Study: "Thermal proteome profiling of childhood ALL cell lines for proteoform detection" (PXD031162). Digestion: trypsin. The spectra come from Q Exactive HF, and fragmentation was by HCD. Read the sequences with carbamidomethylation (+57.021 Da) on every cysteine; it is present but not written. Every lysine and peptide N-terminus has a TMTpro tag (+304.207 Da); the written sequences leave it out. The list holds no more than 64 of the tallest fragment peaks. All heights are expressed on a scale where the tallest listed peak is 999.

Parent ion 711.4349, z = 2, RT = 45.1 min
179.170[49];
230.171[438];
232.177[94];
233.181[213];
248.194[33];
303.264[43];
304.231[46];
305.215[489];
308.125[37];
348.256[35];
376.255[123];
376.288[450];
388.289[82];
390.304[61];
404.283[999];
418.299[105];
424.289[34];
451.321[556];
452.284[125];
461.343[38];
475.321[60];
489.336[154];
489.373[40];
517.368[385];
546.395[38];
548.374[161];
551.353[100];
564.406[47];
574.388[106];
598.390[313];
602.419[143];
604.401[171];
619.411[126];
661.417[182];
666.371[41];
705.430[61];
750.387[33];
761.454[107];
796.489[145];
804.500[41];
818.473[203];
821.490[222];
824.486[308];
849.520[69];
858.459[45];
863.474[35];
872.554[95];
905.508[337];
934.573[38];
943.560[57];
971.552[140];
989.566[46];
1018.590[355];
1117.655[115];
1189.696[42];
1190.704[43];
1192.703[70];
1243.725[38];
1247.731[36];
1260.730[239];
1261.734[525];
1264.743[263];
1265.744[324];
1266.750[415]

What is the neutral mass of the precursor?
Take the m/z, subtract 1.00728, multiply what remains by 2, and you get 1420.855 Da.

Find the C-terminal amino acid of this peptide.
K (lysine).

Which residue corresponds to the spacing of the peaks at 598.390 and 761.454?
The interval measures 163.064 and matches tyrosine (Y), residue mass 163.063.

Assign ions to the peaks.
451.321 [y1]; 598.390 [y2]; 761.454 [y3]; 818.473 [y4]; 905.508 [y5]; 1018.590 [y6]; 404.283 [b1]; 517.368 [b2]; 604.401 [b3]; 661.417 [b4]; 824.486 [b5]; 971.552 [b6]; 376.288 [a1]; 489.373 [a2]; 796.489 [a5]; 943.560 [a6]; 308.125 [int(SGY)]; 305.215 [whole tag]

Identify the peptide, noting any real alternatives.
VLSGYFK (confident)